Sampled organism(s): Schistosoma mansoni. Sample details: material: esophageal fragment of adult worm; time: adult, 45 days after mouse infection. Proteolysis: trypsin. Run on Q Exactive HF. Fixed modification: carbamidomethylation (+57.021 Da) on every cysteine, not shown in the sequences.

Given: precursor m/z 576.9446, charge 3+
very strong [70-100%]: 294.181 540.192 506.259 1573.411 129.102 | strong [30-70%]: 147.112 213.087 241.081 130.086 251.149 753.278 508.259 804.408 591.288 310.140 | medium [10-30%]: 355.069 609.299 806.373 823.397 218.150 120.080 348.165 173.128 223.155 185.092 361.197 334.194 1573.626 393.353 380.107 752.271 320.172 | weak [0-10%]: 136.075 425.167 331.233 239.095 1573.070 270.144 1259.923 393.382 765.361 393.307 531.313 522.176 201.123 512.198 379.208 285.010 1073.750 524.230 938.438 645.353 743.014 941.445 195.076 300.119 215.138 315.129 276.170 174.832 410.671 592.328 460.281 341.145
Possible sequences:
- HLQETVDNM(ox)NAEIAK - near certain
Modified residues: oxidation on M9 | Calculated mass: 1727.8148 Da | Mass error: -1.7 ppm | Matched intensity: 34% | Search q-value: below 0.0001 | Source protein: Kinesin heavy chain (A0A3Q0KBF8) | Location: 687-701 | Neutral mass: 1727.812 Da | Residues the ladder does not order: H1-L2, V6-D7, N8-M9
Identified fragments:
  129.102 y1-H2O
  130.086 y1-NH3
  147.112 y1
  201.123 y2-NH3
  218.150 y2
  223.155 a2
  251.149 b2
  315.129 internal-NAE
  331.233 y3
  361.197 b3-H2O
  379.208 b3
  460.281 y4
  508.259 b4
  531.313 y5
  591.288 b5-H2O
  609.299 b5
  645.353 y6
  806.373 b7-NH3
  823.397 b7